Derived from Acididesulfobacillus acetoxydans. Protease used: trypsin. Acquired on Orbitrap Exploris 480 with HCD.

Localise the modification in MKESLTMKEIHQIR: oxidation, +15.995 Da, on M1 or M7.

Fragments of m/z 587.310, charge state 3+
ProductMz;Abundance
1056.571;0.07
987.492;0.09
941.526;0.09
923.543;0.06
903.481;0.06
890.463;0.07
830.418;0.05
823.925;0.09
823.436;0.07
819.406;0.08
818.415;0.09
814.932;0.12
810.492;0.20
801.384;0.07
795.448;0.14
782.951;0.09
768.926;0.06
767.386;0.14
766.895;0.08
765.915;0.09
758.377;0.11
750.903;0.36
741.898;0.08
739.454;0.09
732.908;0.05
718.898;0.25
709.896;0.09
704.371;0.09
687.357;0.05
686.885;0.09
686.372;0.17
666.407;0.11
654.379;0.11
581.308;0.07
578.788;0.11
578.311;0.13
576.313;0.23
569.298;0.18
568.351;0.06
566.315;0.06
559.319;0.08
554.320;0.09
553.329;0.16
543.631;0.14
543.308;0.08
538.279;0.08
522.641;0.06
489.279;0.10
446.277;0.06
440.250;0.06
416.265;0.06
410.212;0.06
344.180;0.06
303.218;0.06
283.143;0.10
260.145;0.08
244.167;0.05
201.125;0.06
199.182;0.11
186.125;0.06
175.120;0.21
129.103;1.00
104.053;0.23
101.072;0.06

With the modification on M7 there is a fit to y11++ at 686.372, y12++ at 750.903 and y13++ at 814.932; with it on M1 there is not. Site = M7; peptide = MKESLTM[Oxidation]KEIHQIR.

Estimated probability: 90%
Annotation: 750.903 y12++ | 718.898 y12-CH4SO++ | 104.053 Imm-M | 175.120 y1+ | 686.372 y11++ | 553.329 y4+ | 543.631 y13+++ | 795.448 y6+ | 814.932 y13++ | 666.407 y5+ | 654.379 y11-CH4SO++ | 782.951 y13-CH4SO++ | 741.898 y12-H2O++ | 260.145 b2+ | 581.308 precursor-H2O+++ | 101.072 Imm-Q | 416.265 y3+ | 923.543 y7+